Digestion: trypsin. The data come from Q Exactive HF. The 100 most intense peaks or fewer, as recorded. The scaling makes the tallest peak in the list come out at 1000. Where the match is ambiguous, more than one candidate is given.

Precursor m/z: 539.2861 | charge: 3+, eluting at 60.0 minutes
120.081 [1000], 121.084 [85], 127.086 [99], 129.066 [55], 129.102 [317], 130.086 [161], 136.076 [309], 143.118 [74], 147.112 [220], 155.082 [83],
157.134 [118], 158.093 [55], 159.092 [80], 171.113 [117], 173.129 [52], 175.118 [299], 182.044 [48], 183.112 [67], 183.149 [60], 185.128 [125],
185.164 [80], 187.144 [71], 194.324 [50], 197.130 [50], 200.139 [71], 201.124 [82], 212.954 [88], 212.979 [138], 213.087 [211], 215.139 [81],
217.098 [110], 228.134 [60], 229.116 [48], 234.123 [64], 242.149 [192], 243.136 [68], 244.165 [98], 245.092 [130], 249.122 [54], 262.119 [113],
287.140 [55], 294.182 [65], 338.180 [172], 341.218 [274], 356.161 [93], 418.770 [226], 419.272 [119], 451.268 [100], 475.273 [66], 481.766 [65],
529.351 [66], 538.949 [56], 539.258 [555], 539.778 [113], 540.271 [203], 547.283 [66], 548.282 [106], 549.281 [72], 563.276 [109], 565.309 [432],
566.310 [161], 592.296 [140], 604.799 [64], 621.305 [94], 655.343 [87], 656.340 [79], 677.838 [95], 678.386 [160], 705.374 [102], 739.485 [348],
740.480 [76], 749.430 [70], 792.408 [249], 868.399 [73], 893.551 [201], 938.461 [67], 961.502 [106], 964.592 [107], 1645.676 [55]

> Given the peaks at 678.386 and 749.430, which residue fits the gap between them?
A difference of 71.044 is observed; it matches alanine (A), residue mass 71.037.

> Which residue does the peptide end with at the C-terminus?
Arginine, R.

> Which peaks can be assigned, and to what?
136.08 is Imm-Y, 143.12 is a2, 158.09 is y1-17, 171.11 is b2, 175.12 is y1, 242.15 is b3, 338.18 is y2, 341.22 is internal-LNL, 451.27 is y3, 548.28 is y4-17, 549.28 is y4-17 M+1, 565.31 is y4, 566.31 is y4 M+1, 655.34 is b7, 678.39 is y5, 749.43 is y6, 938.46 is b10, 961.50 is y8

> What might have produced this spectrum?
LGALQGDPDALNLYR, confident, 99%

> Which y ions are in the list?
y1, y2, y3, y4, y5, y6 and y8.